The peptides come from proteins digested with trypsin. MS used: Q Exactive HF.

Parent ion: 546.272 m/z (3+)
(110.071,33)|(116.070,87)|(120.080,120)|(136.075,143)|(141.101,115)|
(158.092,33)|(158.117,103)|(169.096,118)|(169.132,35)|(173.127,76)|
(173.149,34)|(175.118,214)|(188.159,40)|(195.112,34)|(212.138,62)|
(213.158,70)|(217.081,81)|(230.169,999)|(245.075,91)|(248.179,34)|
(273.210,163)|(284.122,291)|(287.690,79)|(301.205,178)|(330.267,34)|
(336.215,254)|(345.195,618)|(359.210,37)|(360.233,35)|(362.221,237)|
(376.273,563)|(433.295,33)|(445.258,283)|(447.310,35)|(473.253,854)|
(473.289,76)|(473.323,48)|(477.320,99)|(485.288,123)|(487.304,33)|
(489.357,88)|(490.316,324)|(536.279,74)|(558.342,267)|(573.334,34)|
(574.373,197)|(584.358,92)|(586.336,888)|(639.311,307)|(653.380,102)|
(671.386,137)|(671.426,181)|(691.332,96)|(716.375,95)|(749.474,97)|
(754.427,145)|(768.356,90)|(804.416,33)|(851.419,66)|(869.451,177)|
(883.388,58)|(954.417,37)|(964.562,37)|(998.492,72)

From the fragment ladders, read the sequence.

Precursor m/z 546.272 at 3+ works out to 1635.794 Da neutral mass.

Stepping through the y ions from the C-terminus, beginning from water plus a proton (19.018):
y1 376.273: +357.255 = K(+229.16)
y2 490.316: +114.043 = N
y3 639.311: +148.995 = C(+45.99)
y4 768.356: +129.045 = E
y5 883.388: +115.032 = D
y6 954.417: +71.029 = A
Intact peptide (MH+) less the final y ion: 682.38 = a gap, not read here

b series, reading in from the N-terminus, initial value a proton (1.007):
b1 345.195: +344.188 = D with the terminal +229.16
b2 473.253: +128.058 = Q
b3 586.336: +113.083 = L/I
b5 754.427: +168.091 = tentatively A + P, order unknown
b6 869.451: +115.024 = D
b7 998.492: +129.041 = E
Step from the last b ion to MH+ less water: 620.30 = a gap, not read here

From b 586.336, y 954.417 and the neutral mass: 97.06 = P

This spectrum was matched to [+229.1629]-DQLPADEC[+45.9877]NK[+229.1629], which has a computed mass of 1635.800 Da. The mass differences alone cannot distinguish L from I.

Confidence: very strong, 99%
Ions assigned:
internal-PA-CO: 141.10
internal-PA: 169.10
internal-DE-CO: 217.08
tag ion: 230.17
internal-DE: 245.08
internal-PAD: 284.12
b1: 345.20
y1: 376.27
a2: 445.26
b2: 473.25
y2-NH3: 473.29
y2: 490.32
a3: 558.34
b3: 586.34
y3: 639.31
b5: 754.43
y4: 768.36
b6: 869.45
y5: 883.39
y6: 954.42
b7: 998.49